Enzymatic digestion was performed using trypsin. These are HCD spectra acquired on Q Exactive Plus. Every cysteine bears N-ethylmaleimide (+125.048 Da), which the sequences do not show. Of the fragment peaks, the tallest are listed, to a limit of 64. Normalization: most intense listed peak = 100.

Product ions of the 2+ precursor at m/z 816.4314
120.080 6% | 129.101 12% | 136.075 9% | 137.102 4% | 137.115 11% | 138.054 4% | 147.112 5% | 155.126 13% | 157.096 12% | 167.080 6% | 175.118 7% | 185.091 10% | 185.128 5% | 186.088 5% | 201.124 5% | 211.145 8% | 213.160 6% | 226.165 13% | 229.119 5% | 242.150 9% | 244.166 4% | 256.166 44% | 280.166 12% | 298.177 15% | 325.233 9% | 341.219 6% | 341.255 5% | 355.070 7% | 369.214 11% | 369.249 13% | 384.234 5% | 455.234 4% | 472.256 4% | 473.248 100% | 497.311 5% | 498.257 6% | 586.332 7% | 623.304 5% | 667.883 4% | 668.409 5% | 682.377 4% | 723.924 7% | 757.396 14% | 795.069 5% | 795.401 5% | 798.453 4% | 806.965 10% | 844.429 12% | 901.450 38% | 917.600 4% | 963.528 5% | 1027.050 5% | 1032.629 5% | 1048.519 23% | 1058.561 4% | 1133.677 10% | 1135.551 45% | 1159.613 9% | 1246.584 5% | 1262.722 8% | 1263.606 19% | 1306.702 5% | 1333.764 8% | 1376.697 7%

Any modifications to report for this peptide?
No, there is none to report.

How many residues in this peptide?
It has 16 residues.

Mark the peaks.
120.080 (immonium F); 129.101 (a(2)); 157.096 (b(2)); 167.080 (internal-PS-H2O); 175.118 (y(1)); 185.091 (internal-PS); 211.145 (internal-IP); 213.160 (internal-VL); 242.150 (internal-LQ); 256.166 (b(3)); 280.166 (internal-IPS-H2O); 298.177 (internal-IPS); 341.219 (internal-VLQ); 341.255 (a(4)); 369.249 (b(4)); 455.234 (y(4)-H2O); 473.248 (y(4)); 497.311 (b(5)); 586.332 (y(5)); 623.304 (y(12)-H2O^2); 757.396 (y(7)); 844.429 (y(8)); 901.450 (y(9)); 1048.519 (y(10)); 1135.551 (y(11)); 1159.613 (b(12)); 1246.584 (y(12)-NH3); 1263.606 (y(12)); 1376.697 (y(13))

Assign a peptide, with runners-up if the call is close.
* GVVLQSFGSGNIPSNR [99%]

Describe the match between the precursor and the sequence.
The theoretical m/z is 816.4286, which gives an error of +3.4 ppm.

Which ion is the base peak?
The identity of the m/z 473.248 peak is y(4): the last 4 residues (PSNR), charge 1+.

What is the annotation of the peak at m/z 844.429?
The m/z 844.429 peak is y(8), meaning the last 8 residues (SGNIPSNR), charge 1+.

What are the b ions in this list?
b2, b3, b4, b5 and b12.